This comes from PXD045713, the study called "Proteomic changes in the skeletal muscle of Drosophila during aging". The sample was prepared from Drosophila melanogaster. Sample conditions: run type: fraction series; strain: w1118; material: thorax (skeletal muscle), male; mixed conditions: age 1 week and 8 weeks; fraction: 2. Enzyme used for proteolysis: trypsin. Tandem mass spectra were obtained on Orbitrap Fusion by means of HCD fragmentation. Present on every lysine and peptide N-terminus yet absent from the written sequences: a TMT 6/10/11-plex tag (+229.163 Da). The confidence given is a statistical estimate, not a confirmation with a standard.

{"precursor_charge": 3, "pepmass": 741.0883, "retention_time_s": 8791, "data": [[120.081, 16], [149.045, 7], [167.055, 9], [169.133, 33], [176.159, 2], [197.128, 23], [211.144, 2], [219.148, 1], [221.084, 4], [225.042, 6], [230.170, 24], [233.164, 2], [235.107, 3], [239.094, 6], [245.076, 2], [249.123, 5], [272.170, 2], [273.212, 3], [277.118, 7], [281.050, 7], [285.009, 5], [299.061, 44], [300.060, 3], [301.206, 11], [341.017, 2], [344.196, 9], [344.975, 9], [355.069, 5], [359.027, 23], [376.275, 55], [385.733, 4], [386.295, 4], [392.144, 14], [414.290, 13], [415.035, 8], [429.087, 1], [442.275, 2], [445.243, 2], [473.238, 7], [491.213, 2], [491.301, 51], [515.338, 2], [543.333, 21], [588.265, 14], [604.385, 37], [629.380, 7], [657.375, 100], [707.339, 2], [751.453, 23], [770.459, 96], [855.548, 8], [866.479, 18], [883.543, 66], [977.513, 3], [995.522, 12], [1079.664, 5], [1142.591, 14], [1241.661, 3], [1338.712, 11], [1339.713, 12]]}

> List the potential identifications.
AIENLLPVFEDFLDK
Confidence in the match: secure

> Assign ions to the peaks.
376.275: y1, 491.301: y2, 604.385: y3, 751.453: y4, 866.479: y5, 995.522: y6, 1142.591: y7, 1241.661: y8, 1338.712: y9, 301.206: b1, 414.290: b2, 543.333: b3, 657.375: b4, 770.459: b5, 883.543: b6, 1079.664: b8, 977.513: y6-H2O, 273.212: a1, 386.295: a2, 515.338: a3, 629.380: a4, 855.548: a6, 169.133: internal PV-CO, 197.128: internal PV, 211.144: internal LP, 245.076: internal ED, 249.123: internal FE-CO, 277.118: internal FE, 344.196: internal PVF, 392.144: internal FED, 473.238: internal PVFE, 491.213: internal VFED, 588.265: internal PVFED, 120.081: imm F, 230.170: cleaved tag, 1339.713: y9 M+1

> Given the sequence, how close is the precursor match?
The calculated value is m/z 741.0889, and the resulting error is -0.8 ppm.